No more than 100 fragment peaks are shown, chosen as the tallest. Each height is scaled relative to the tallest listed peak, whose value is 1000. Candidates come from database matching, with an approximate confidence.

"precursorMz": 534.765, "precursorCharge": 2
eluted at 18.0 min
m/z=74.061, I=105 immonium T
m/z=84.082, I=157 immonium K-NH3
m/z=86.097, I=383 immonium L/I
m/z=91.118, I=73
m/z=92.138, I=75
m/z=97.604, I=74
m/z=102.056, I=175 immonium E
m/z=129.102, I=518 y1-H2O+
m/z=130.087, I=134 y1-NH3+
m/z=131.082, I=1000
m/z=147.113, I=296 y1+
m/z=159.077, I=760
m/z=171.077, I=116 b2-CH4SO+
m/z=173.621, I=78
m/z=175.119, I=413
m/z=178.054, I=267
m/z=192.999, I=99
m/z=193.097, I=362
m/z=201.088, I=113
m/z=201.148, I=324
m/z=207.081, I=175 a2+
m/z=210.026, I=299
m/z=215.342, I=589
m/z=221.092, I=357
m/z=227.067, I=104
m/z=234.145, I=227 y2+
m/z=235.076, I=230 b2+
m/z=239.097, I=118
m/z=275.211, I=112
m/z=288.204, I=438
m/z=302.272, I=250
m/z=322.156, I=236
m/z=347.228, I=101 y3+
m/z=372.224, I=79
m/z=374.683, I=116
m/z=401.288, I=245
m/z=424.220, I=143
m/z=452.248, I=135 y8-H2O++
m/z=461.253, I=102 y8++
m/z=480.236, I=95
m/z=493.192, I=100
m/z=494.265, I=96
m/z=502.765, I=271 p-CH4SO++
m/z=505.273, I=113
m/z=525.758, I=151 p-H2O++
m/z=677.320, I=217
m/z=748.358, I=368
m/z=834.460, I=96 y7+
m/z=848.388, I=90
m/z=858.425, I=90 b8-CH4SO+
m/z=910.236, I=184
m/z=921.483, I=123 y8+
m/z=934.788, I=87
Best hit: M(ox)SEETKLSK
Confidence: 99%
PTMs: oxidation on M1; Explained intensity: 31%; Backbone bonds with an ion: 5 of 8; From protein: Light harvesting complex protein (LHCP7, D8LJH9); Position in protein: 56-64; Species: Ectocarpus siliculosus; Measured neutral mass: 1067.515 Da; Residues whose order the peaks leave open: E3-K6

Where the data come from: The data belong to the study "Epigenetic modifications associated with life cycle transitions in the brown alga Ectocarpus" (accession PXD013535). The analysed material came from Ectocarpus siliculosus. Conditions of this sample: strain: Ec32; material: histones from isolated nuclei; extract: acid-extracted histones, SDS-PAGE gel band, protease digest. The sample was digested using trypsin. Instrument: Q Exactive HF-X; fragmentation: HCD.